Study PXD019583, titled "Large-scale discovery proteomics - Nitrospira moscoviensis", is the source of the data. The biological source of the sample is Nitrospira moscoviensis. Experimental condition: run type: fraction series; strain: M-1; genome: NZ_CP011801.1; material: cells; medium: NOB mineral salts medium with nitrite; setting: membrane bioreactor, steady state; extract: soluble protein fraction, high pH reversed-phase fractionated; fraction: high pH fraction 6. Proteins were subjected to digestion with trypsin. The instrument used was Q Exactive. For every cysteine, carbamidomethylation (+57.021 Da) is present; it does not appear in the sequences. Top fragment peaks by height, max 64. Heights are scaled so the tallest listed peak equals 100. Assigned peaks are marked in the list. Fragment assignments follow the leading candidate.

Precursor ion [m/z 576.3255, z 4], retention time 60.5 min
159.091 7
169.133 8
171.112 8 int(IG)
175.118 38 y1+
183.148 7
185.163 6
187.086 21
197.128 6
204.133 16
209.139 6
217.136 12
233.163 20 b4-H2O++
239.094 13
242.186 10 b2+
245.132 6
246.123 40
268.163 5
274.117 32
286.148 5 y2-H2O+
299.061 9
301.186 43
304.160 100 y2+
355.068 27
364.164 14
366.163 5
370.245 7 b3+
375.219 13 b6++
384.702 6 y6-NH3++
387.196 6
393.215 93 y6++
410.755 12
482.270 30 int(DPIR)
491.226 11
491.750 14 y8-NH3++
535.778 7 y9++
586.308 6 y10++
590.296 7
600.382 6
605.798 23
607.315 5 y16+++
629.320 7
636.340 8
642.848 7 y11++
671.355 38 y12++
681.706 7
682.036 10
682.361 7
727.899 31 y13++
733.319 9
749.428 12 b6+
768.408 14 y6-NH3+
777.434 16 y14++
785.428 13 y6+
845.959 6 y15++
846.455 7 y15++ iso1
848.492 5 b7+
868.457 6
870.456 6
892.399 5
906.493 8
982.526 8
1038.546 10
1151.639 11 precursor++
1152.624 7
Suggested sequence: LKQLEHVIGLTAVDPIRDER
Conf.: 0.99
Mods: none
Molecular formula: C101H172N30O31
Intensity explained: 54%
Cleavages seen: 13 of 19
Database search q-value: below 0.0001
Protein: S-transferase (yqjG, A0A0K2GH94)
Measured neutral mass: 2301.273 Da
Residues whose order the peaks leave open: L1-K2, A12-D14, P15-D18